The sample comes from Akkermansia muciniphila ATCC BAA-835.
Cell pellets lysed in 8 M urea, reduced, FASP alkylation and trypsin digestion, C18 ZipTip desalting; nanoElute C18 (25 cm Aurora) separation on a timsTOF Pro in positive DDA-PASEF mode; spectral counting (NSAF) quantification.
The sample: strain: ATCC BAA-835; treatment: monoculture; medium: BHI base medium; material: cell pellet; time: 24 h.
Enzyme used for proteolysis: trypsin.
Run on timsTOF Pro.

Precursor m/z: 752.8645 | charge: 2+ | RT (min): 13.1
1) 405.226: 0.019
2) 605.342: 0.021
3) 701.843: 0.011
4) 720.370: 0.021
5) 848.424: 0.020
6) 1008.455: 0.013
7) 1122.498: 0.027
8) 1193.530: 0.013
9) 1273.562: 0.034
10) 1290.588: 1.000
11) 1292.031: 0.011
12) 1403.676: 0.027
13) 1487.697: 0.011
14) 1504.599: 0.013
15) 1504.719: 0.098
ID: TLPANC[Carbamidomethyl]QDTVVMR
P(correct): 99%
Next best: n/a
PTMs: carbamidomethylation on C6; Elemental formula: C61H105N19O21S2; Error: -2.0 ppm; Intensity explained: 97%; Cleavages seen: 9 of 12; Protein's organism: Akkermansia muciniphila; Neutral mass: 1503.714 Da
Fragment matches: 1290.588 = y(11); 1504.719 = p; 1273.562 = y(11)-NH3; 1122.498 = y(9); 1403.676 = y(12); 720.370 = y(6); 605.342 = y(5); 848.424 = y(7); 405.226 = y(3); 1193.530 = y(10); 1008.455 = y(8)